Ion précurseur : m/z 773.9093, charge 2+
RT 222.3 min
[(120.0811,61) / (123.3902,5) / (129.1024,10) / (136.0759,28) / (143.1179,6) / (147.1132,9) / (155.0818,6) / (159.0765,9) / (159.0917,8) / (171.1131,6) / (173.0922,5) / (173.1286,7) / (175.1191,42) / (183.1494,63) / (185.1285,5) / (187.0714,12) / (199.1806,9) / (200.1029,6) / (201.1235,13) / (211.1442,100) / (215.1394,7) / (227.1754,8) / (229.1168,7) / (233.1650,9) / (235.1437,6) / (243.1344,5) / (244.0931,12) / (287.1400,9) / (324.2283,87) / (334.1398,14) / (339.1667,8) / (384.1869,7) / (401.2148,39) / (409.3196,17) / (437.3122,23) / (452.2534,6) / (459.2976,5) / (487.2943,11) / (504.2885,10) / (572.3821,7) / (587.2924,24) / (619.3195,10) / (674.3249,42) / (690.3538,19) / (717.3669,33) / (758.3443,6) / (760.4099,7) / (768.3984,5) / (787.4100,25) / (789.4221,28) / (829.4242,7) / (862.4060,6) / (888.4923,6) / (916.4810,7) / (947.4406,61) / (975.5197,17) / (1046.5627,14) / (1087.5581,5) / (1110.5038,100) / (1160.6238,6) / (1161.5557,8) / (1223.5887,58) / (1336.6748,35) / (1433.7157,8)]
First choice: LPLLYC[Carbamidomethyl]LSWPER, likely; or LPILYC[Carbamidomethyl]LSWPER, unlikely
Measured neutral mass: 1545.804 Da
Explained peaks for the leading candidate: imm Y 136.0759 | imm W 159.0917 | internal-LS-28 173.1286 | y1 175.1191 | a2 183.1494 | internal-LL-28 199.1806 | internal-LS 201.1235 | b2 211.1442 | internal-LL 227.1754 | b3 324.2283 | y3-17 384.1869 | y3 401.2148 | a4 409.3196 | b4 437.3122 | internal-PLLY 487.2943 | y4 587.2924 | y5 674.3249 | y11^2 717.3669 | b6 760.4099 | y6 787.4100 | y7 947.4406 | y8 1110.5038 | y9 1223.5887 | y10 1336.6748 | y11 1433.7157

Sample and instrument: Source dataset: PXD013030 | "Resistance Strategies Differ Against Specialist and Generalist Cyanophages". The study examines how naturally resistant marine Synechococcus cyanobacteria resist infection by specialist and generalist cyanophages, and whether resistance acts outside the cell (blocking entry) or inside it (arrest during infection). Proteomics was run on cyanobacterial cultures infected with cyanophages, plus an uninfected culture. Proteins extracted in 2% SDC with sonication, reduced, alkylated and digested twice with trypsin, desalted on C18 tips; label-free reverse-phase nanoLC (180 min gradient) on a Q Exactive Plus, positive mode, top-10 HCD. Experimental condition: organism: Synechococcus; treatment: cyanophage infection. Cleavage enzyme: trypsin. The spectra were recorded with HCD fragmentation.